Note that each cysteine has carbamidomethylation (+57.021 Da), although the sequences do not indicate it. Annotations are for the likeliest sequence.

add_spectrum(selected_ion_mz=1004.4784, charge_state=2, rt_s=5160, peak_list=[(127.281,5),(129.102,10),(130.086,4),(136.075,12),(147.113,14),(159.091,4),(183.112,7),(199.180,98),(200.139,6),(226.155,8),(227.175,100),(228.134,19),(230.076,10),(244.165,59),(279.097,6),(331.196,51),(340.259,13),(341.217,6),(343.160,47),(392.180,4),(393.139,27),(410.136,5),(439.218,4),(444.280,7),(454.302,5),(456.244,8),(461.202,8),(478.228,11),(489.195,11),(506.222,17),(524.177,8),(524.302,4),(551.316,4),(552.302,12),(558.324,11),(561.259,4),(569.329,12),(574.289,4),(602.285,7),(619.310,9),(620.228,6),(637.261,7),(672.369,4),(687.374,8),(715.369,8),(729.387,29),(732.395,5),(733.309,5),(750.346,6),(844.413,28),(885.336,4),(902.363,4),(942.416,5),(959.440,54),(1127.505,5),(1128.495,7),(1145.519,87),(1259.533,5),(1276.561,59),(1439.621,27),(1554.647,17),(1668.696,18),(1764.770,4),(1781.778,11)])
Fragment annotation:
- 147.113: y1
- 244.165: y2
- 331.196: y3
- 444.280: y4
- 558.324: y5
- 672.369: y6
- 729.387: y7
- 844.413: y8
- 959.440: y9
- 1145.519: y10
- 1276.561: y11
- 1439.621: y12
- 1554.647: y13
- 1668.696: y14
- 1781.778: y15
- 227.175: b2
- 340.259: b3
- 454.302: b4
- 569.329: b5
- 732.395: b6
- 1764.770: b15
- 129.102: y1-18
- 130.086: y1-17
- 226.155: y2-18
- 942.416: y9-17
- 1127.505: y10-18
- 1128.495: y10-17
- 1259.533: y11-17
- 551.316: b5-18
- 552.302: b5-17
- 715.369: b6-17
- 199.180: a2
- 200.139: internal-LN-28
- 228.134: internal-LN
- 230.076: internal-ND
- 279.097: internal-DY
- 341.217: internal-ILN
- 343.160: internal-LND
- 393.139: internal-NDY
- 410.136: internal-DYM
- 456.244: internal-ILND
- 506.222: internal-LNDY
- 524.177: internal-NDYM
- 136.075: immonium Y
- 159.091: immonium W
First choice: LILNDYMWDDGNNLSPK (0.99)
PTMs: none
Molecular formula: C89H134N22O29S
Calculated mass: 2006.9408 Da
Intensity explained: 89%
Cleavages seen: 15 of 16
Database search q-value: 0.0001
Precursor neutral mass: 2006.942 Da
Residues the ladder does not order: none

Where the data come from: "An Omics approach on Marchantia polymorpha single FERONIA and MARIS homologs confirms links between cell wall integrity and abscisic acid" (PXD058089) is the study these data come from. In terms of species, the sample is from Marchantia polymorpha. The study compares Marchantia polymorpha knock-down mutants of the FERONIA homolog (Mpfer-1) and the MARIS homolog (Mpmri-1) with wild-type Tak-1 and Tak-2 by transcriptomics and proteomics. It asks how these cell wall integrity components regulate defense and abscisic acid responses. Sample details: run type: fraction series; material: thallus with rhizoids; pooled conditions: Tak-1, Tak-2, Mpfer-1, Mpmri-1; extract: strong cation exchange fractionation; fraction: SCX fraction 7. Digestion protease: trypsin. Spectra from Q Exactive Plus, fragmentation method HCD.